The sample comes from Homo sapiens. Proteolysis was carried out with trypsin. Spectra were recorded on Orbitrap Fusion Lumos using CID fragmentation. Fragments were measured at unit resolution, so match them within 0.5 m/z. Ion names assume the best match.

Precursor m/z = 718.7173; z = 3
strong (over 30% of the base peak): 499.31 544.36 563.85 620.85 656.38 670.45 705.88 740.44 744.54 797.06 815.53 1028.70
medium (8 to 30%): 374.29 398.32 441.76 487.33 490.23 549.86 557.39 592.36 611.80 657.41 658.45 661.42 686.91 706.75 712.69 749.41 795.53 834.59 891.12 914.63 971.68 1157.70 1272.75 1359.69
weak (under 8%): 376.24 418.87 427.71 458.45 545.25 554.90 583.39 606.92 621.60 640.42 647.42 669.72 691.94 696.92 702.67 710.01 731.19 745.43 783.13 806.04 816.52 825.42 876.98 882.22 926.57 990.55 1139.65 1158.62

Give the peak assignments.
374.29 y3, 398.32 b5++, 441.76 b6++, 458.45 b2, 487.33 y4, 499.31 b7++, 544.36 y5, 545.25 y5 13C, 557.39 b3, 563.85 b8++, 583.39 b9-H2O++, 592.36 b9++, 611.80 b10-H2O++, 620.85 b10++, 661.42 b11-H2O++, 670.45 b11++, 696.92 b12-H2O++, 705.88 b12++, 712.69 prec-H2O+++, 744.54 y7, 745.43 y7 13C, 795.53 b5, 797.06 b14-H2O++, 806.04 b14++, 815.53 y8, 816.52 y8 13C, 834.59 b15++, 882.22 b16-H2O++, 891.12 b16++, 914.63 y9, 926.57 b17++, 971.68 y10, 990.55 b18++, 1028.70 y11, 1139.65 y12-H2O, 1157.70 y12, 1158.62 y12 13C, 1272.75 y13, 1359.69 y14

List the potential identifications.
(+229.16)-EVVTHSDEGGVASLGLAQR
Probability correct: 0.99

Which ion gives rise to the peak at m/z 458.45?
The peak at m/z 458.45 comes from b2, that is, the first 2 residues (EV), charge 1+.

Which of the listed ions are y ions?
y3, y4, y5, y7, y8, y9, y10, y11, y12, y13 and y14.

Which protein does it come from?
Tastin (TROAP, Q12815), residues 266 to 284.

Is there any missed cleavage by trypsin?
No missed cleavages.